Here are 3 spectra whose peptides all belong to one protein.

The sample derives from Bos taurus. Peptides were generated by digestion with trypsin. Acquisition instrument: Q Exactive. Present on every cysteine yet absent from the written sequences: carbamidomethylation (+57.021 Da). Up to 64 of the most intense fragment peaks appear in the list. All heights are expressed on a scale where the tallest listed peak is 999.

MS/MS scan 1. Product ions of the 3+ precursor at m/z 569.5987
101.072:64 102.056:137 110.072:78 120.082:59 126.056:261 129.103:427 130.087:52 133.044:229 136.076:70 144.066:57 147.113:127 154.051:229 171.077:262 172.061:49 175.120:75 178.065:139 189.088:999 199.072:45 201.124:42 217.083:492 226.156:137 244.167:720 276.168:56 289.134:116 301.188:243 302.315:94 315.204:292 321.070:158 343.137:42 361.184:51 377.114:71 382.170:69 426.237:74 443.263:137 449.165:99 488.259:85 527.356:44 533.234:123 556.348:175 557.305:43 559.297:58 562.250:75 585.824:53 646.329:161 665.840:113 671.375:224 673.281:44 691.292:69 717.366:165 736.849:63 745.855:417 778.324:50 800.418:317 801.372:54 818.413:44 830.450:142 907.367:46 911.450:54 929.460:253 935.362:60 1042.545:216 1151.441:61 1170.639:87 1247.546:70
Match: SECCKLEEDLQAPK 0.99
Annotated peaks:
101.072 64 immonium Q
102.056 137 immonium E
110.072 78 unassigned
120.082 59 unassigned
126.056 261 unassigned
129.103 427 y1-18
130.087 52 y1-17
133.044 229 immonium C(cam)
136.076 70 unassigned
144.066 57 unassigned
147.113 127 y1
154.051 229 unassigned
171.077 262 unassigned
172.061 49 unassigned
175.120 75 unassigned
178.065 139 unassigned
189.088 999 a2
199.072 45 b2-18
201.124 42 unassigned
217.083 492 b2
226.156 137 y2-18
244.167 720 y2
276.168 56 unassigned
289.134 116 internal CK
301.188 243 unassigned
302.315 94 unassigned
315.204 292 y3
321.070 158 internal CC
343.137 42 unassigned
361.184 51 unassigned
377.114 71 b3
382.170 69 unassigned
426.237 74 y4-17
443.263 137 y4
449.165 99 internal CCK
488.259 85 unassigned
527.356 44 unassigned
533.234 123 unassigned
556.348 175 y5
557.305 43 unassigned
559.297 58 unassigned
562.250 75 internal CCKL
585.824 53 y10^2
646.329 161 unassigned
665.840 113 y11^2
671.375 224 y6
673.281 44 unassigned
691.292 69 unassigned
717.366 165 unassigned
736.849 63 y12-18^2
745.855 417 y12^2
778.324 50 b6
800.418 317 y7
801.372 54 y13-18^2
818.413 44 unassigned
830.450 142 unassigned
907.367 46 b7
911.450 54 y8-18
929.460 253 y8
935.362 60 unassigned
1042.545 216 y9
1151.441 61 b9
1170.639 87 y10
1247.546 70 unassigned

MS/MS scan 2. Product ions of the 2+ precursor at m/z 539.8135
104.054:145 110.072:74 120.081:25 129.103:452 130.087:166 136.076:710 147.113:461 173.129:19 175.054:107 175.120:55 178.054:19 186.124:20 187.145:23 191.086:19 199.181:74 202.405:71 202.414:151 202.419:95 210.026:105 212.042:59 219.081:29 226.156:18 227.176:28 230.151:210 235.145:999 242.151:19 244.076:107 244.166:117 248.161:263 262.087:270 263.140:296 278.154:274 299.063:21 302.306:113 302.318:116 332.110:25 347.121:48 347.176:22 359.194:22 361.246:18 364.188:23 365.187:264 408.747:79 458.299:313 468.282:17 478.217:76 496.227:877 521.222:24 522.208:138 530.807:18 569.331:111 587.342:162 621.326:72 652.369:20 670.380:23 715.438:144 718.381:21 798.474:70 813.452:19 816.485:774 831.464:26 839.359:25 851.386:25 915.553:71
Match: YVTKEPITK 0.99
Annotated peaks:
104.054 145 unassigned
110.072 74 unassigned
120.081 25 unassigned
129.103 452 y1-18
130.087 166 y1-17
136.076 710 immonium Y
147.113 461 y1
173.129 19 unassigned
175.054 107 unassigned
175.120 55 unassigned
178.054 19 unassigned
186.124 20 unassigned
187.145 23 unassigned
191.086 19 unassigned
199.181 74 unassigned
202.405 71 unassigned
202.414 151 unassigned
202.419 95 unassigned
210.026 105 unassigned
212.042 59 unassigned
219.081 29 unassigned
226.156 18 unassigned
227.176 28 unassigned
230.151 210 y2-18
235.145 999 a2
242.151 19 unassigned
244.076 107 unassigned
244.166 117 unassigned
248.161 263 y2
262.087 270 unassigned
263.140 296 b2
278.154 274 unassigned
299.063 21 unassigned
302.306 113 unassigned
302.318 116 unassigned
332.110 25 unassigned
347.121 48 unassigned
347.176 22 unassigned
359.194 22 internal TKE
361.246 18 y3
364.188 23 b3
365.187 264 unassigned
408.747 79 y7^2
458.299 313 y4
468.282 17 internal KEPI
478.217 76 unassigned
496.227 877 unassigned
521.222 24 unassigned
522.208 138 unassigned
530.807 18 prec-18^2
569.331 111 y5-18
587.342 162 y5
621.326 72 b5
652.369 20 unassigned
670.380 23 unassigned
715.438 144 y6
718.381 21 b6
798.474 70 y7-18
813.452 19 b7-18
816.485 774 y7
831.464 26 b7
839.359 25 unassigned
851.386 25 unassigned
915.553 71 y8

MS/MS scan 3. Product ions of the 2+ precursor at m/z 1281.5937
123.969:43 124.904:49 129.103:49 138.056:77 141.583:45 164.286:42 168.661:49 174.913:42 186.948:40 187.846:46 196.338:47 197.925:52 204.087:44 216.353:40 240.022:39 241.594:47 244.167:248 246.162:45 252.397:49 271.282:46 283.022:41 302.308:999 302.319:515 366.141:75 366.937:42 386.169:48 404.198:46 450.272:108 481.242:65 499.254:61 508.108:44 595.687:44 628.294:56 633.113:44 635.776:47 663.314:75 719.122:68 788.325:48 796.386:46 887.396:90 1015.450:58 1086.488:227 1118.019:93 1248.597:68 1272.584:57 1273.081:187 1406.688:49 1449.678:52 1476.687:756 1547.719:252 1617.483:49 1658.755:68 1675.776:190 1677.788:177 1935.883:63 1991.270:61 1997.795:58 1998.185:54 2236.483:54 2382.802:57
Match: EAQGLECVQAPMAQKEEATSCPK 0.99
Annotated peaks:
123.969 43 unassigned
124.904 49 unassigned
129.103 49 y1-18
138.056 77 unassigned
141.583 45 unassigned
164.286 42 unassigned
168.661 49 unassigned
174.913 42 unassigned
186.948 40 unassigned
187.846 46 unassigned
196.338 47 unassigned
197.925 52 unassigned
204.087 44 unassigned
216.353 40 unassigned
240.022 39 unassigned
241.594 47 unassigned
244.167 248 y2
246.162 45 unassigned
252.397 49 unassigned
271.282 46 unassigned
283.022 41 unassigned
302.308 999 unassigned
302.319 515 unassigned
366.141 75 unassigned
366.937 42 unassigned
386.169 48 b4
404.198 46 y3
450.272 108 unassigned
481.242 65 b5-18
499.254 61 b5
508.108 44 unassigned
595.687 44 unassigned
628.294 56 b6
633.113 44 unassigned
635.776 47 unassigned
663.314 75 y6
719.122 68 unassigned
788.325 48 b7
796.386 46 unassigned
887.396 90 b8
1015.450 58 b9
1086.488 227 b10
1118.019 93 unassigned
1248.597 68 y11
1272.584 57 prec-18^2
1273.081 187 prec-17^2
1406.688 49 unassigned
1449.678 52 unassigned
1476.687 756 y13
1547.719 252 y14
1617.483 49 unassigned
1658.755 68 y15-17
1675.776 190 y15
1677.788 177 unassigned
1935.883 63 unassigned
1991.270 61 unassigned
1997.795 58 unassigned
1998.185 54 unassigned
2236.483 54 unassigned
2382.802 57 unassigned

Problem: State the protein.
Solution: MAGE domain-containing protein (LOC508073, G3MYS0).

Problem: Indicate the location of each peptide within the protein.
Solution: SECCKLEEDLQAPK (7-20), EAQGLECVQAPMAQKEEATSCPK (21-43), YVTKEPITK (135-143).

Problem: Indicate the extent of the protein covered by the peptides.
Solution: Out of 348 residues, 46; that is 13%.